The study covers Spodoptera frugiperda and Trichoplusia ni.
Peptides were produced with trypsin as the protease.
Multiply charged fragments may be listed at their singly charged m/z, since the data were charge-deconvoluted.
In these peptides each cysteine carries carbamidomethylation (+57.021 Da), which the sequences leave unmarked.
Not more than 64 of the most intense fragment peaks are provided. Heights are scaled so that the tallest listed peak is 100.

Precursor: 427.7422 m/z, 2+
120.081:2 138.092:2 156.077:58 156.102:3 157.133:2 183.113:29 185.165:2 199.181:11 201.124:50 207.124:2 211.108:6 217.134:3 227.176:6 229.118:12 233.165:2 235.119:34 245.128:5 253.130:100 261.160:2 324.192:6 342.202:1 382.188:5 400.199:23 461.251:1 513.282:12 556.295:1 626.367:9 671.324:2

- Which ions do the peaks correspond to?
  156.077 [y1 +H]; 253.130 [y2 +P]; 400.199 [y3 +F]; 513.282 [y4 +L]; 626.367 [y5 +L]; 229.118 [b2 +EV]; 342.202 [b3 +L]; 235.119 [y2-H2O]; 382.188 [y3-H2O]; 211.108 [b2-H2O]; 324.192 [b3-H2O]; 201.124 [a2]; 199.181 [internal LL-CO]; 217.134 [internal FP-CO]; 227.176 [internal LL]; 233.165 [internal LF-CO]; 245.128 [internal FP]; 261.160 [internal LF]; 120.081 [immonium F]

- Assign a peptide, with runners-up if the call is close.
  {"EVLLFPH": 0.99}

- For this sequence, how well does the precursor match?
  m/z calculated: 427.7422. Resulting error: +0.1 ppm.